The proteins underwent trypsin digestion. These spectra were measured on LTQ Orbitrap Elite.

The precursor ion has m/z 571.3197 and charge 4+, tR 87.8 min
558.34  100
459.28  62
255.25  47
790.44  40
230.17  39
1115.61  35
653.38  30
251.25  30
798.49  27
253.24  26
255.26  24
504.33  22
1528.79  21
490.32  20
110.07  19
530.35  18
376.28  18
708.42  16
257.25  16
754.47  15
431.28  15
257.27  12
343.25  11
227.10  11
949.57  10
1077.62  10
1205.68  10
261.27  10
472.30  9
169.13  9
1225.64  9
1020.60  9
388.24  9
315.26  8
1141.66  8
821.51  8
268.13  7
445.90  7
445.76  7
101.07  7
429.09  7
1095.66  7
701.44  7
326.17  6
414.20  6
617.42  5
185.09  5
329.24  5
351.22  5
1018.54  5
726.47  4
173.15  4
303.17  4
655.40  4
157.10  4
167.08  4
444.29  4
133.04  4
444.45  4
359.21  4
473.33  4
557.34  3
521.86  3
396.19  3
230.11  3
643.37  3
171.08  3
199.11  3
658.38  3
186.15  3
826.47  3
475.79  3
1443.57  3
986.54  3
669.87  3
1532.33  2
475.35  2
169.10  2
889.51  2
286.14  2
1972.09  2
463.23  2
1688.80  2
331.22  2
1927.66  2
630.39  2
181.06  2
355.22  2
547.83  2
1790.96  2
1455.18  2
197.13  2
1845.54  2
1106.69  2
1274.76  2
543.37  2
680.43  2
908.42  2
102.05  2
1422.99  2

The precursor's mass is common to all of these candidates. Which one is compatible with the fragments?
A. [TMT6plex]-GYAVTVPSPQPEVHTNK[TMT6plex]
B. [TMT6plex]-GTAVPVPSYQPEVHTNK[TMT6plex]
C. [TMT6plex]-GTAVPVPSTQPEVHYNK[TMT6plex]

C - [TMT6plex]-GTAVPVPSTQPEVHYNK[TMT6plex]. Counting the matched b and y ions gives 2 for A, 8 for B and 13 for C.

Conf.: secure
Peak assignments: imm Q = 101.07, imm E = 102.05, imm H = 110.07, int. PS-CO = 157.10, int. PS-H2O = 167.08, int. VP-CO = 169.13, int. PS = 185.09, int. VP = 197.13, int. PE-CO = 199.11, int. PE = 227.10, int. TQ = 230.11, whole tag = 230.17, int. PST-H2O = 268.13, int. PST = 286.14, int. PEV = 326.17, y1 = 376.28, b2 = 388.24, int. PSTQ = 414.20, a3 = 431.28, b3 = 459.28, int. PEVH = 463.23, y2 = 490.32, a4 = 530.35, b4 = 558.34, y3 = 653.38, b5 = 655.40, a6 = 726.47, b6 = 754.47, y4 = 790.44, y5 = 889.51, y6 = 1018.54, y7 = 1115.61, y11 = 1528.79